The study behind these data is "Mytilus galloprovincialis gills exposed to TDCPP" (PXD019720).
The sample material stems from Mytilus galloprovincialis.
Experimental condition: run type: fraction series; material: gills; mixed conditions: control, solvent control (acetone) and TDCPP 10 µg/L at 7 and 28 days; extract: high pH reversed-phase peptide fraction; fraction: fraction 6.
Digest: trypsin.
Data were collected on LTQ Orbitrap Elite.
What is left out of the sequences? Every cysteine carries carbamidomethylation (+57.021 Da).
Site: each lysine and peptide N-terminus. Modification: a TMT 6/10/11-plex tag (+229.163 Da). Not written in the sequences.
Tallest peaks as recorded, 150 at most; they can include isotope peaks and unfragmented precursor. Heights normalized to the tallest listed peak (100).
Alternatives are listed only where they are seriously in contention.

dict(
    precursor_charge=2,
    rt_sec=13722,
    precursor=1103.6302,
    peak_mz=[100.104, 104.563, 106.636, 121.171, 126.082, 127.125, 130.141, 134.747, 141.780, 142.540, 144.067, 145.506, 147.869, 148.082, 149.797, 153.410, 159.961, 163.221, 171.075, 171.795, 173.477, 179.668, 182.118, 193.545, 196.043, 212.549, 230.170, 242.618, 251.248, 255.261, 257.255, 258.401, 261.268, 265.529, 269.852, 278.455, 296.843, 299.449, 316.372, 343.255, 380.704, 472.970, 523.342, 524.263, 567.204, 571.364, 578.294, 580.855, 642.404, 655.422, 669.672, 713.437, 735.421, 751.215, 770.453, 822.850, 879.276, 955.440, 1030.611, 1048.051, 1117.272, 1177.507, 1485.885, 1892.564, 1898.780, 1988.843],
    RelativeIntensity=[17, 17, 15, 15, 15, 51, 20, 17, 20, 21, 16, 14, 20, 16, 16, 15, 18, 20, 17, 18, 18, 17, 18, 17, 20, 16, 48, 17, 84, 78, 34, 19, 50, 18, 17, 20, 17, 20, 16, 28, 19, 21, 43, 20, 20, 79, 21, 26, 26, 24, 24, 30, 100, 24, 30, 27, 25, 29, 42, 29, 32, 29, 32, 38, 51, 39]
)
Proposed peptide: LLDAAGLFEVNVPDFK (99%)
Modified residues: only the fixed ones
Chemical formula: C98[13C]8H166N20[15N]2O28
Calculated monoisotopic mass: 2205.2451 Da
Precursor error: +0.3 ppm
Explained intensity: 27%
Backbone bonds with an ion: 8 of 15
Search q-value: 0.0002
Identified fragments: 127.125: tag reporter, 130.141: tag reporter, 230.170: cleaved tag, 343.255: b1+, 523.342: y2+, 571.364: b3+, 642.404: b4+, 713.437: b5+, 735.421: y4+, 770.453: b6+, 1030.611: b8+